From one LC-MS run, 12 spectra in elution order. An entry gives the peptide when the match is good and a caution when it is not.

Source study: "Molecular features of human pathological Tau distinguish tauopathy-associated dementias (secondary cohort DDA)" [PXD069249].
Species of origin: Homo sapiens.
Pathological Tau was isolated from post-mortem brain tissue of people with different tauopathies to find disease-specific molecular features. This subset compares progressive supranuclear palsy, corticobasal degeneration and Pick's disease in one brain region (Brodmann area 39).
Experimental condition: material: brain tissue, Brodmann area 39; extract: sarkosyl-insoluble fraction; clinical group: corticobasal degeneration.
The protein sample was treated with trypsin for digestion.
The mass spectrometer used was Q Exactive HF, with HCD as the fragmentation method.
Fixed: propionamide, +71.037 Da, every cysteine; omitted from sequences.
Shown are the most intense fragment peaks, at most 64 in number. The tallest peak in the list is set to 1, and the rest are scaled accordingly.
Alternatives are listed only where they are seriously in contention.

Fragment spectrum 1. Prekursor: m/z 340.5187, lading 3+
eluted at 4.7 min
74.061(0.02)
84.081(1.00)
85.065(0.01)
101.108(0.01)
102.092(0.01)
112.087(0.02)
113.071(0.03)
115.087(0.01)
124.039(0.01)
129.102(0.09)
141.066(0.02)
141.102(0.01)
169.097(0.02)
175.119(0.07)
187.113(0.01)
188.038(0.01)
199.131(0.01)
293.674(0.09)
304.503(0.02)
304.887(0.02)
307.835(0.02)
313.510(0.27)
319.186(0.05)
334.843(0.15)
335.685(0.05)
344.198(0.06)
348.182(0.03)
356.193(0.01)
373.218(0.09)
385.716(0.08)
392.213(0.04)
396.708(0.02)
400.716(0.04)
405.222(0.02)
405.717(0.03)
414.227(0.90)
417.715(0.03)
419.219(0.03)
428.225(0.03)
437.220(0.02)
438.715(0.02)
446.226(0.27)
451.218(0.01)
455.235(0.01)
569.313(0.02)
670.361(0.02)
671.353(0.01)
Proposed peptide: KGM[Oxidation]TGRPTR [0.99]
Mods: oxidation on M3
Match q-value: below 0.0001
Neutral mass: 1018.534 Da
Residues the ladder does not order: G5-R6, P7-T8
Interpreted peaks:
mz,ion
175.119,y1
373.218,y3
187.113,y3 2+
293.674,y5 2+
344.198,y6 2+
417.715,y7 2+
446.226,y8 2+
356.193,y3-NH3
569.313,y5-NH3
670.361,y6-NH3
335.685,y6-NH3 2+
385.716,y7-CH4SO 2+
414.227,y8-CH4SO 2+
437.220,y8-H2O 2+
169.097,b2-NH3
101.108,a1
319.186,p-CH4SO 3+
334.843,p-NH3 3+
74.061,imm T
84.081,imm K-NH3
112.087,imm R-NH3

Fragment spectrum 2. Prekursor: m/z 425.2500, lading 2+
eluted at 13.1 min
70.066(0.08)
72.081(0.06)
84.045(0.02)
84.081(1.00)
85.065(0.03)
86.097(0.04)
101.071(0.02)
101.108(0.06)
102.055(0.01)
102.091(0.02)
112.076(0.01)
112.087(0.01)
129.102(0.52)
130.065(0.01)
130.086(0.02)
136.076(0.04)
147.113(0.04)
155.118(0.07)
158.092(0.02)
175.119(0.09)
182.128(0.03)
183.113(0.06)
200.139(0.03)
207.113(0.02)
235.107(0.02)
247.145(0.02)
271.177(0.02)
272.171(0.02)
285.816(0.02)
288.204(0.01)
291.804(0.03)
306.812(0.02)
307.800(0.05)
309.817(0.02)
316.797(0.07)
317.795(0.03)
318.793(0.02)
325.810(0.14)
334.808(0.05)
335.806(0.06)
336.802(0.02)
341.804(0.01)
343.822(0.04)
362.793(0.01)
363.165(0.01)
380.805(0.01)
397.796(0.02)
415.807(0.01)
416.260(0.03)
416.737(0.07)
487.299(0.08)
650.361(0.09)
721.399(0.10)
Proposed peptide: KAYAQIR [0.99]
Mods: none
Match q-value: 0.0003
Neutral mass: 848.485 Da
Residues the ladder does not order: none
Interpreted peaks:
mz,ion
175.119,y1
288.204,y2
416.260,y3
487.299,y4
650.361,y5
721.399,y6
200.139,b2
158.092,y1-NH3
271.177,y2-NH3
182.128,b2-H2O
183.113,b2-NH3
101.108,a1
416.737,p-NH3 2+
363.165,internal YAQ
84.045,imm Q-NH3
84.081,imm K-NH3
86.097,imm L/I
101.071,imm Q
112.087,imm R-NH3
136.076,imm Y

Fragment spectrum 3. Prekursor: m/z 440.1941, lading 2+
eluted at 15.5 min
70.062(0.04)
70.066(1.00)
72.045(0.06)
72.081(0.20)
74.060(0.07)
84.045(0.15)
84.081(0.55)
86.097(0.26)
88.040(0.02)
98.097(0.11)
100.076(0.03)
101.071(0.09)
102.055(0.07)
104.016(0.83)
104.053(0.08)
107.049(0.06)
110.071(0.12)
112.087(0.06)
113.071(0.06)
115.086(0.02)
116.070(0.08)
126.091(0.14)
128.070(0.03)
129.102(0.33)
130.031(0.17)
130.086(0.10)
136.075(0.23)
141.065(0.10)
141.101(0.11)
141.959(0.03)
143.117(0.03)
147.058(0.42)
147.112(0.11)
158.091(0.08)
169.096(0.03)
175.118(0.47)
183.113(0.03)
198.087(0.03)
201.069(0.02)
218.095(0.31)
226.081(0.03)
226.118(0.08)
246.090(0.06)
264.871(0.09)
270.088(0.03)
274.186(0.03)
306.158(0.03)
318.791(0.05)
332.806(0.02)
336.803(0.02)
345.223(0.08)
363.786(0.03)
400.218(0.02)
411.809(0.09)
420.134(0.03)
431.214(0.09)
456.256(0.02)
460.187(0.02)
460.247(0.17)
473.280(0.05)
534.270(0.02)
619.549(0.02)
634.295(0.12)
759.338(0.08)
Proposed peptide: CACGLDR [0.80]
Neutral mass: 878.374 Da
Interpreted peaks:
mz,ion
175.118,y1
460.247,y4
634.295,y5
246.090,b2
420.134,b3
158.091,y1-NH3
147.058,a1
218.095,a2
460.187,internal CGLD
86.097,imm L/I
88.040,imm D
112.087,imm R-NH3

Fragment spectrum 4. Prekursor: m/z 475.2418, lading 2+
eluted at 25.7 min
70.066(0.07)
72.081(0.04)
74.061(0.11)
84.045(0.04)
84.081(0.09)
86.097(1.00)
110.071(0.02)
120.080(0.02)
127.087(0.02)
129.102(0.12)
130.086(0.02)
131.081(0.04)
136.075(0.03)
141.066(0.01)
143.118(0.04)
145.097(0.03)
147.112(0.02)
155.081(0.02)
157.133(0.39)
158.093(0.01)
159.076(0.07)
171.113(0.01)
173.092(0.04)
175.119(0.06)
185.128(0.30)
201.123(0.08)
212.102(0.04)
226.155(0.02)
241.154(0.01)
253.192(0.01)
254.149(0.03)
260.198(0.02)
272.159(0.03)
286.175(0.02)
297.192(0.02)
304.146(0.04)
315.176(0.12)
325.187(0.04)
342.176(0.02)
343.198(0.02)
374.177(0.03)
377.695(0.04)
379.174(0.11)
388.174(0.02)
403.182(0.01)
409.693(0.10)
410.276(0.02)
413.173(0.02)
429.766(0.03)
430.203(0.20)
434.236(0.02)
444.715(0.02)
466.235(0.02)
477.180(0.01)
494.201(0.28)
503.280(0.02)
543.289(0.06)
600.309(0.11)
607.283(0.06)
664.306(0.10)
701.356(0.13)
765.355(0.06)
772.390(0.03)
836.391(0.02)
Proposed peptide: LATGLDGM[Oxidation]R [0.99]
Mods: oxidation on M8
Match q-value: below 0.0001
Neutral mass: 948.469 Da
Residues the ladder does not order: G7-M8
Interpreted peaks:
mz,ion
175.119,y1
379.174,y3
494.201,y4
607.283,y5
304.146,y5 2+
664.306,y6
765.355,y7
836.391,y8
185.128,b2
286.175,b3
343.198,b4
158.093,y1-NH3
315.176,y3-CH4SO
430.203,y4-CH4SO
477.180,y4-NH3
543.289,y5-CH4SO
600.309,y6-CH4SO
701.356,y7-CH4SO
374.177,y7-H2O 2+
772.390,y8-CH4SO
409.693,y8-H2O 2+
325.187,b4-H2O
157.133,a2
466.235,p-H2O 2+
131.081,internal TG-CO
141.066,internal TG-H2O
143.118,internal GL-CO
145.097,internal AT-CO
155.081,internal AT-H2O
159.076,internal TG
171.113,internal GL
173.092,internal AT
254.149,internal TGL-H2O
272.159,internal TGL
74.061,imm T
86.097,imm L/I

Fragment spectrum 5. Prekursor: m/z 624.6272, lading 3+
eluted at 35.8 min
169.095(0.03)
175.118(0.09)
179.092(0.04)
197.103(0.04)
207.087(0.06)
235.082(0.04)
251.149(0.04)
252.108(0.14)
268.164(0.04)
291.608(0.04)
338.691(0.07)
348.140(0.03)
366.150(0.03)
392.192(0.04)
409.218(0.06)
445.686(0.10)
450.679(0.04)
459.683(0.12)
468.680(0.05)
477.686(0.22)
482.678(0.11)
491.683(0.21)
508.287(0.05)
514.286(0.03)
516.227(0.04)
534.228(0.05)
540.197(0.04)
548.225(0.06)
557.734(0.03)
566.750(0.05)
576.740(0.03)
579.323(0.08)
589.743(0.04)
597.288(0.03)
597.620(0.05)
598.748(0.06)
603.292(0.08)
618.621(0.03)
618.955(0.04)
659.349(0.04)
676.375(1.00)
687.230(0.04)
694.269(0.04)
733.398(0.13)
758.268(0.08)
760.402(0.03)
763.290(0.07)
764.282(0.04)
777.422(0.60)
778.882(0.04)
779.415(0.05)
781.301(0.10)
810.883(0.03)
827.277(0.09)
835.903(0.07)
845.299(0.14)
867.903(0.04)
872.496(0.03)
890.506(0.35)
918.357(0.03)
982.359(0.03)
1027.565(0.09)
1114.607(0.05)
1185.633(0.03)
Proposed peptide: HNNCM[Oxidation]ASHLTPAVYAR [0.99]
Mods: oxidation on M5
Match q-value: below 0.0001
Neutral mass: 1870.860 Da
Residues the ladder does not order: Y14-A15
Interpreted peaks:
mz,ion
175.118,y1
409.218,y3
508.287,y4
579.323,y5
676.375,y6
338.691,y6 2+
777.422,y7
890.506,y8
1027.565,y9
514.286,y9 2+
1185.633,y11
810.883,y14 2+
867.903,y15 2+
252.108,b2
366.150,b3
540.197,b4
687.230,b5
758.268,b6
845.299,b7
982.359,b8
491.683,b8 2+
548.225,b9 2+
598.748,b10 2+
392.192,y3-NH3
659.349,y6-NH3
760.402,y7-NH3
872.496,y8-H2O
778.882,y14-CH4SO 2+
835.903,y15-CH4SO 2+
235.082,b2-NH3
348.140,b3-H2O
694.269,b6-CH4SO
781.301,b7-CH4SO
918.357,b8-CH4SO
482.678,b8-H2O 2+
589.743,b10-H2O 2+
603.292,p-CH4SO 3+
618.621,p-H2O 3+
618.955,p-NH3 3+
169.095,internal PA
251.149,internal HL
268.164,internal PAV

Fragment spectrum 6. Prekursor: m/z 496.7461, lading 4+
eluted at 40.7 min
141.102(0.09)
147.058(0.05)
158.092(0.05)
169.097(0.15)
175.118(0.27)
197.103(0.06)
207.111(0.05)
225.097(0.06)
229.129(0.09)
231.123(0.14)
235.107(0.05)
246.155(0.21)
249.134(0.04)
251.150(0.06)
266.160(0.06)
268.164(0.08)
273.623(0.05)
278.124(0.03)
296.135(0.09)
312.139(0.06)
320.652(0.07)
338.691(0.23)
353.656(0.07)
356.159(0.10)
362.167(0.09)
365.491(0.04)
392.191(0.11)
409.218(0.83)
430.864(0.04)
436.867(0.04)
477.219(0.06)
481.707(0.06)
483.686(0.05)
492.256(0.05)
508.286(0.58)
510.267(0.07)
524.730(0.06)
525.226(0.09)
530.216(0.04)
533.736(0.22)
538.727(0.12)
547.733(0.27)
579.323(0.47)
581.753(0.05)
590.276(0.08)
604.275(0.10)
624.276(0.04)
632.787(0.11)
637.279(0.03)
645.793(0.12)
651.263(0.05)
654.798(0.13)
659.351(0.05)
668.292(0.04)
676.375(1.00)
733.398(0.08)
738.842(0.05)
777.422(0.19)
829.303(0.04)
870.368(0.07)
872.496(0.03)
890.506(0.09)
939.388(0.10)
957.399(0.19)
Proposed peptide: KHNNCMASHLTPAVYAR [0.99]
Mods: only the fixed ones
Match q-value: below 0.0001
Neutral mass: 1982.955 Da
Residues the ladder does not order: K1-H2, N3-C5, M6-A7
Interpreted peaks:
mz,ion
175.118,y1
246.155,y2
409.218,y3
508.286,y4
579.323,y5
676.375,y6
338.691,y6 2+
777.422,y7
890.506,y8
266.160,b2
668.292,b5
870.368,b7
957.399,b8
547.733,b9 2+
365.491,b9 3+
604.275,b10 2+
654.798,b11 2+
436.867,b11 3+
738.842,b13 2+
158.092,y1-NH3
229.129,y2-NH3
392.191,y3-NH3
659.351,y6-NH3
872.496,y8-H2O
249.134,b2-NH3
477.219,b4-NH3
651.263,b5-NH3
939.388,b8-H2O
538.727,b9-H2O 2+
645.793,b11-H2O 2+
141.102,internal PA-CO
169.097,internal PA
197.103,internal SH-CO
207.111,internal YA-CO
225.097,internal SH
235.107,internal YA
251.150,internal HL
268.164,internal PAV
278.124,internal ASH-H2O
296.135,internal ASH

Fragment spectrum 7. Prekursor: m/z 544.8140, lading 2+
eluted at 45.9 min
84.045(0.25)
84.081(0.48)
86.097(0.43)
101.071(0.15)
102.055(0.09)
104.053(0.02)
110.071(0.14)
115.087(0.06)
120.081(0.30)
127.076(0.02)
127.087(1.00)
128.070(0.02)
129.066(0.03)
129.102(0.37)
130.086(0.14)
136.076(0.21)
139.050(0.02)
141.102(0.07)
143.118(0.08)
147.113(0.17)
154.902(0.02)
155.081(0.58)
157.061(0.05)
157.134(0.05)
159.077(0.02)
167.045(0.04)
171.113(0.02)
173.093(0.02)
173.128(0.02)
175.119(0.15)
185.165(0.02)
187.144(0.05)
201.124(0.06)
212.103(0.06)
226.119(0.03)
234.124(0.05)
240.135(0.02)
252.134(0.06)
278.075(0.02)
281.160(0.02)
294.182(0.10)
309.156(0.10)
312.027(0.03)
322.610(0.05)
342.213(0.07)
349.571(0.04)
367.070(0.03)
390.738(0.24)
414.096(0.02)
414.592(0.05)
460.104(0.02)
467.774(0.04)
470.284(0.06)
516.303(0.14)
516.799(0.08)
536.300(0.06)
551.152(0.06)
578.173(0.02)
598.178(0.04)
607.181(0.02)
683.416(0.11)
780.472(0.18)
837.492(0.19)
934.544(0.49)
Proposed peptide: GPPGPPGGVVVR [0.99]
Mods: none
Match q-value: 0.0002
Neutral mass: 1087.613 Da
Residues the ladder does not order: P6-V11
Interpreted peaks:
mz,ion
175.119,y1
683.416,y7
342.213,y7 2+
780.472,y8
390.738,y8 2+
837.492,y9
934.544,y10
467.774,y10 2+
516.303,y11 2+
155.081,b2
252.134,b3
309.156,b4
234.124,b3-H2O
127.087,a2
281.160,a4
536.300,p-NH3 2+
212.103,internal PGG

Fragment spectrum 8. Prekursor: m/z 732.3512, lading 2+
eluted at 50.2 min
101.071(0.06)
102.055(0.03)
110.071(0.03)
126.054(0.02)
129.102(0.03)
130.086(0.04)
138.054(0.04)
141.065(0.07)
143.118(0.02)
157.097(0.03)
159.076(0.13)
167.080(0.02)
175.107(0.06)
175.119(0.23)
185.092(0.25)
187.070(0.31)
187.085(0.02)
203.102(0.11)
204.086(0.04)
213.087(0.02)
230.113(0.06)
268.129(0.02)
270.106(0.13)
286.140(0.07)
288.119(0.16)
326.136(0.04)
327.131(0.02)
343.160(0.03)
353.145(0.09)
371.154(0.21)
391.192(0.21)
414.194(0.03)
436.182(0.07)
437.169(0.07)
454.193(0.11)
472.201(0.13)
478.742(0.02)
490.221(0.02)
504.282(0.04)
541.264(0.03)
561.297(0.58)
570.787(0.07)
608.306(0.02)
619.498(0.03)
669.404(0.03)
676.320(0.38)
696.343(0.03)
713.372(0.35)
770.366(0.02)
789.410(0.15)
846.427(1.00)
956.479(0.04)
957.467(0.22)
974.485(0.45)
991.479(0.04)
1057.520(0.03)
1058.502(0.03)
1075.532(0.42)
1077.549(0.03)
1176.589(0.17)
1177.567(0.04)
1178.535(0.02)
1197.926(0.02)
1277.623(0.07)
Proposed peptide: WLGKGMDDGSLER [0.90]
Mods: none
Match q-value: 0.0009
Neutral mass: 1462.688 Da
Residues the ladder does not order: L2-D7, S10-E12
Interpreted peaks:
mz,ion
175.119,y1
504.282,y4
561.297,y5
676.320,y6
1277.623,y12
770.366,b7-H2O
472.201,b9-NH3 2+
102.055,imm E

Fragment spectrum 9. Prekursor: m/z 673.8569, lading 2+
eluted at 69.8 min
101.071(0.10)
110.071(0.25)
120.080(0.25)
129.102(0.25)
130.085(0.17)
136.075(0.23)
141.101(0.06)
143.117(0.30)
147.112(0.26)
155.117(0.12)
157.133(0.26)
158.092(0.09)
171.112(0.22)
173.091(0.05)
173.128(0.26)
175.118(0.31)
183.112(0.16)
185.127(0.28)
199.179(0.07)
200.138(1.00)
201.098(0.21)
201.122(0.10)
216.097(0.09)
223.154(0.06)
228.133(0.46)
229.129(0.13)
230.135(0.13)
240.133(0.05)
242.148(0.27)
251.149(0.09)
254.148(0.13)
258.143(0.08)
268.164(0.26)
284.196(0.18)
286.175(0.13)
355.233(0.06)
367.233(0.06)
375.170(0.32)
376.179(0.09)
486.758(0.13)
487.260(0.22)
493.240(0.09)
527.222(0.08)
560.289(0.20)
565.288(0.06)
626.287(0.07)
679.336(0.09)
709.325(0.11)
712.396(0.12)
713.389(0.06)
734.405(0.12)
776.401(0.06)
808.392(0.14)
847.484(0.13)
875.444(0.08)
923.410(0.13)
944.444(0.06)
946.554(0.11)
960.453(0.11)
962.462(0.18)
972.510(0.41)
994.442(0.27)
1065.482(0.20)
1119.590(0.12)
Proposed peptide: NIFPYHEVTVK [0.90]
Mods: none
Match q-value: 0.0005
Neutral mass: 1345.699 Da
Residues the ladder does not order: N1-I2, P4-Y5, H6-V10
Interpreted peaks:
mz,ion
147.112,y1
712.396,y6
972.510,y8
486.758,y8 2+
560.289,y9 2+
228.133,b2
129.102,y1-H2O
130.085,y1-NH3
200.138,a2
527.222,internal PYHE
626.287,internal PYHEV
110.071,imm H
120.080,imm F
136.075,imm Y

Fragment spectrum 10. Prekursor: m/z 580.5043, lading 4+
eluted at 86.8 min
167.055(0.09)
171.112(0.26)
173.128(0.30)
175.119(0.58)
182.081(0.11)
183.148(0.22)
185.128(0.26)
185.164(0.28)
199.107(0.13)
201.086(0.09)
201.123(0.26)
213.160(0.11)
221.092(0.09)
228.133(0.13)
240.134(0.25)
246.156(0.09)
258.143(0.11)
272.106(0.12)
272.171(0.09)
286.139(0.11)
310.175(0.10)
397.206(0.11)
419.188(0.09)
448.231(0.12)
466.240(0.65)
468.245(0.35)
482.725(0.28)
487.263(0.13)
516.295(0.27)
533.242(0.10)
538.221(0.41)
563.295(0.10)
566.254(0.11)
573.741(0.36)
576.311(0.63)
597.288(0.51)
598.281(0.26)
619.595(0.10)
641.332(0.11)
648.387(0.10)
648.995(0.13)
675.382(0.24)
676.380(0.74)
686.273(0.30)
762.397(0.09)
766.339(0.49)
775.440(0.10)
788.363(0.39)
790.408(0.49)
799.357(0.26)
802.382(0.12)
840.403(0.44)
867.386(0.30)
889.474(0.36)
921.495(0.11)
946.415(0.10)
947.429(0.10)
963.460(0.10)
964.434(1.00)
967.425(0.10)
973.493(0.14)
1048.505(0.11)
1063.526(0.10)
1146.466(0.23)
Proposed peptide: ASSHSTDLM[Oxidation]EAMAMGSVEASYK [0.90]
Mods: oxidation on M9
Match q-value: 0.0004
Neutral mass: 2317.988 Da
Residues the ladder does not order: A1-D7, M9-E10, M12-M14, G15-V17, Y21-K22
Interpreted peaks:
mz,ion
310.175,y2
397.206,y3
199.107,y3 2+
468.245,y4
597.288,y5
840.403,y8
686.273,b7
799.357,b8
538.221,b10 2+
1146.466,b11
573.741,b11 2+

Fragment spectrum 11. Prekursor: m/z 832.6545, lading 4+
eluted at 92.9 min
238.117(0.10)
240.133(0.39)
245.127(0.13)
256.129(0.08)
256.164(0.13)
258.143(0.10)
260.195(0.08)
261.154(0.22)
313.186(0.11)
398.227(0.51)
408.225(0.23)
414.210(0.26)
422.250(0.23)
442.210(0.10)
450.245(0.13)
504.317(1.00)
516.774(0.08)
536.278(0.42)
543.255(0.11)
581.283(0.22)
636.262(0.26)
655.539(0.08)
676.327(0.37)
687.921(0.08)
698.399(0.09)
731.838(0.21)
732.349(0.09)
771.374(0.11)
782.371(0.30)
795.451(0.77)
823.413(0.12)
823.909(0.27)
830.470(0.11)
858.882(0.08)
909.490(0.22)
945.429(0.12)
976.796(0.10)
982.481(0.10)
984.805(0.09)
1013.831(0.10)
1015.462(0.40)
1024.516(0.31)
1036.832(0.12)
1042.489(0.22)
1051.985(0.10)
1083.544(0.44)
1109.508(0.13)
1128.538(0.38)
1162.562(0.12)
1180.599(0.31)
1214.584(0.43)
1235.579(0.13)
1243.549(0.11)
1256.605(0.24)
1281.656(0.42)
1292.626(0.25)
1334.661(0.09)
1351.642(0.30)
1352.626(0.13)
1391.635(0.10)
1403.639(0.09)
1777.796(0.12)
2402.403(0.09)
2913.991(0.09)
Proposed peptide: LCDKTTPTGWTLDQCIQTGVDNPGHPFIK [0.90]
Mods: only the fixed ones
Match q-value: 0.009
Neutral mass: 3326.589 Da
Residues the ladder does not order: L1-Q17, G19-V20, G24-H25, P26-F27, I28-K29
Interpreted peaks:
mz,ion
260.195,y2
504.317,y4
698.399,y6
795.451,y7
398.227,y7 2+
909.490,y8
1024.516,y9
1180.599,y11
1281.656,y12
1015.462,b17-NH3 2+
1403.639,b25-H2O 2+
238.117,internal PTG-H2O
240.133,internal TGV-H2O
256.129,internal PTG
258.143,internal TGV
442.210,internal PTGW
543.255,internal PTGWT

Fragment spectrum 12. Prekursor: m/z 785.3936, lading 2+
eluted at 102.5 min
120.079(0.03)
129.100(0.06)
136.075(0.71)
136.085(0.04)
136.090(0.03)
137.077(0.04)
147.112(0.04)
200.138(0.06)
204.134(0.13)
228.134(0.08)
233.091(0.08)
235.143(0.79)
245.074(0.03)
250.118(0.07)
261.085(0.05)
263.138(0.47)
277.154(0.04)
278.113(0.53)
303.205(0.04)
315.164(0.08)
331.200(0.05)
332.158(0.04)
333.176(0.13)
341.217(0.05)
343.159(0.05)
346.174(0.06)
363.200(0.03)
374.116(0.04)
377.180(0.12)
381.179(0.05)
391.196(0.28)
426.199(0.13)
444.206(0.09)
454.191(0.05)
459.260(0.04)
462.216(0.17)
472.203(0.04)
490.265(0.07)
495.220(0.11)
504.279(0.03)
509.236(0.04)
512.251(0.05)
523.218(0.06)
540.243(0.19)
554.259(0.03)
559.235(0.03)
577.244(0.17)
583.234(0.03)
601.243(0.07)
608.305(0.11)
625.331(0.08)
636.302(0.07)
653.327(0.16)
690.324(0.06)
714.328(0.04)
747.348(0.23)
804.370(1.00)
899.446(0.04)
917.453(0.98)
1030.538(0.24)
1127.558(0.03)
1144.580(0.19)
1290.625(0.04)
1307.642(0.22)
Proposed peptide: YVLIQMLWDNM[Oxidation]K [0.80]
Neutral mass: 1568.773 Da
Interpreted peaks:
mz,ion
147.112,y1
523.218,y4
1307.642,y10
263.138,b2
804.370,y6-H2O
1290.625,y10-NH3
1030.538,b8-NH3
1144.580,b9-H2O
235.143,a2
136.075,imm Y
137.077,imm Y iso1